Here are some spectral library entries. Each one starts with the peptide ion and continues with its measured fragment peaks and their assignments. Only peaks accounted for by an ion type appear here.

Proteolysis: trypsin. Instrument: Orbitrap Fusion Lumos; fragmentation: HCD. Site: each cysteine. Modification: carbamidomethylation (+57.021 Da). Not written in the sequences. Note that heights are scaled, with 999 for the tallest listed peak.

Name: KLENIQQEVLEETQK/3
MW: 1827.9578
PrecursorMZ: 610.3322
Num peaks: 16
101.07 151 immonium Q
102.06 158 immonium E
129.10 999 y1-18
130.09 187 y1-17
147.11 461 y1
258.15 348 y2-17
275.17 228 y2
376.22 329 y3
485.28 240 b4
505.26 209 y4
598.36 167 b5
634.31 444 y5
726.42 182 b6
747.39 559 y6
846.46 249 y7
854.48 183 b7
ID confidence: 99%

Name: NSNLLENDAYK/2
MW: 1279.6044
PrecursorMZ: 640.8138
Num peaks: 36
129.10 108 y1-18
130.09 67 y1-17
136.08 83 immonium Y
147.11 131 y1
174.09 257 a2
184.07 59 b2-18
185.06 105 b2-17
200.14 132 NL-28 internal
202.08 760 b2
228.14 59 NL internal
230.08 52 ND internal
243.14 44 LE internal
288.13 38 a3
297.16 35 SNL-18 internal
298.12 91 b3-18
299.10 168 b3-17
301.12 112 NDA internal
310.18 260 y2
315.17 67 SNL internal
316.13 317 b3
341.11 77 END-18 internal
341.22 30 NLL internal
359.12 69 END internal
381.22 228 y3
401.22 35 a4
429.21 167 b4
464.18 37 NDAY internal
472.21 50 LEND internal
496.24 120 y4
610.29 339 y5
721.32 206 y6-18
739.33 800 y6
852.42 999 y7
965.50 368 y8
1062.53 79 y9-17
1079.55 261 y9
ID confidence: 99%

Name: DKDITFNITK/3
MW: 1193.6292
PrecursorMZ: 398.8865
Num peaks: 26
120.08 999 immonium F
129.10 313 y1-18
130.09 151 y1-17
147.11 249 y1
197.13 59 IT-18 internal
200.14 133 NI-28 internal
201.13 396 DI-28 internal
215.14 81 IT internal
226.12 96 b2-18
228.13 77 NI internal
229.12 76 DI internal
230.15 82 y2-18
234.12 64 FN-28 internal
244.13 91 b2
248.16 432 y2
262.12 182 FN internal
341.15 115 b3-18
359.16 261 b3
361.25 102 y3
444.25 68 a4
458.26 124 y4-17
472.24 100 b4
475.29 206 y4
555.28 59 b5-18
605.34 81 y5-17
622.36 122 y5
ID confidence: 99%